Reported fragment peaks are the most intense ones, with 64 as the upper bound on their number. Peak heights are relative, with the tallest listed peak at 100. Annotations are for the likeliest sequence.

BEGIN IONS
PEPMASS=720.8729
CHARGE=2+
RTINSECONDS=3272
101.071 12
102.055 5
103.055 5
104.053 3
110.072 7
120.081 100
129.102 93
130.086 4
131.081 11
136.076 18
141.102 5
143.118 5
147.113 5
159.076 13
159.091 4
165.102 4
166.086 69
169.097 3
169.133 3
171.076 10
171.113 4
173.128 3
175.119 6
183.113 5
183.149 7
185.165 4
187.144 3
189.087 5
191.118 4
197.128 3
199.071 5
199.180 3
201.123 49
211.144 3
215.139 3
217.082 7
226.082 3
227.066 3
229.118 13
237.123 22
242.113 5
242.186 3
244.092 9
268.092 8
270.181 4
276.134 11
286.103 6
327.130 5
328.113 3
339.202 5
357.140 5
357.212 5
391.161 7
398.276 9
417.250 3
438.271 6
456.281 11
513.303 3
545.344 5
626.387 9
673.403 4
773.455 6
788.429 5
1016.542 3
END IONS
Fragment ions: y1 = 166.09, y2 = 237.12, b2 = 229.12, b3 = 357.21, b4 = 456.28, b5 = 513.30, b6 = 626.39, b7 = 773.46, b9 = 1016.54, b3-H2O = 339.20, b4-H2O = 438.27, a2 = 201.12, SA-CO internal = 131.08, GL-CO internal = 143.12, SA internal = 159.08, TS-H2O internal = 171.08, GL internal = 171.11, TS internal = 189.09, DT-H2O internal = 199.07, DT internal = 217.08, LK internal = 242.19, QD internal = 244.09, VGL internal = 270.18, FQ internal = 276.13, FQD internal = 391.16, LKVG internal = 398.28, VGLF internal = 417.25, imm(Q) = 101.07, imm(F) = 120.08
Proposed peptides:
#1 DLKVGLFQDTSAF - 0.99
PTMs: none
Precursor error: +1.1 ppm
Cleavages seen: 9 of 12
Protein's organism: Aliivibrio salmonicida
Precursor neutral mass: 1439.731 Da
Order not fixed by the main ion series: D1-L2, Q8-D9, T10-S11

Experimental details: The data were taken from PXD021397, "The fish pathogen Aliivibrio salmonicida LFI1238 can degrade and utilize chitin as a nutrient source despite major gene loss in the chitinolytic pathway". The sample under study is from Aliivibrio salmonicida LFI1238. Sample conditions: strain: LFI1238; medium: minimal medium with 1% beta-chitin as sole carbon source; time: mid-exponential phase. Digestion enzyme: trypsin. Instrument: Q Exactive (fragmentation by HCD).